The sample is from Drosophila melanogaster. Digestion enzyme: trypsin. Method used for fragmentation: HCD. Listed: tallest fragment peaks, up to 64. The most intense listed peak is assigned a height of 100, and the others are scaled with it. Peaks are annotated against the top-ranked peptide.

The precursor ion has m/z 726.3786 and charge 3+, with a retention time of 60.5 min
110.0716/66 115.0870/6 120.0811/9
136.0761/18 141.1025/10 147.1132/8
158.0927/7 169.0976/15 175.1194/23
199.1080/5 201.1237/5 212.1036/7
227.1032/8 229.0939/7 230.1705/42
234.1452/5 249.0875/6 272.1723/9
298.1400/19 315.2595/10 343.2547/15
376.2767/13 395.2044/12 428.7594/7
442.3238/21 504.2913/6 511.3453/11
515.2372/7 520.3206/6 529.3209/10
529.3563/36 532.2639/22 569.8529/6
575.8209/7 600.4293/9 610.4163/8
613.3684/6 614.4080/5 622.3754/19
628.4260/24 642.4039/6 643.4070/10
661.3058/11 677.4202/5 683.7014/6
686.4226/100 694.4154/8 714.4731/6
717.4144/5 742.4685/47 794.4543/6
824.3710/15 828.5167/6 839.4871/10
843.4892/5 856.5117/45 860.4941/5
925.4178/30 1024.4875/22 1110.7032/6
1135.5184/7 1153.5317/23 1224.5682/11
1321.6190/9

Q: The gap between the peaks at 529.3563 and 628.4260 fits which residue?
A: Measured gap 99.0697 versus residue mass 99.0684: a match to valine (V).

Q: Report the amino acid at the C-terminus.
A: Arginine, symbol R.

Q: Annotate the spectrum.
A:
ion	m/z
y1 +R	175.1194
y3 +GY	395.2044
y4 +H	532.2639
y5 +E	661.3058
y6 +Y	824.3710
y7 +T	925.4178
y8 +V	1024.4875
y9 +E	1153.5317
y10 +A	1224.5682
y11 +P	1321.6190
b1 +[+229.1629]-I	343.2547
b2 +V	442.3238
b3 +S	529.3563
b4 +V	628.4260
b5 +N	742.4685
b6 +N	856.5117
y1-NH3	158.0927
y4-NH3	515.2372
y9-H2O	1135.5184
b3-H2O	511.3453
b4-H2O	610.4163
b6-NH3	839.4871
a1	315.2595
a4	600.4293
a5	714.4731
a6	828.5167
internal-PA-CO	141.1025
internal-PA	169.0976
internal-VT	201.1237
internal-NP	212.1036
internal-NN	229.0939
internal-PAE	298.1400
imm(H)	110.0716
imm(Y)	136.0761
cleaved tag	230.1705

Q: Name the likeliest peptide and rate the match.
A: [+229.1629]-IVSVNNPAEVTYEHGYR
Reliability: very strong, 99%

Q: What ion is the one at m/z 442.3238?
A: m/z 442.3238, ion b2, the first 2 residues (IV), charge 1+.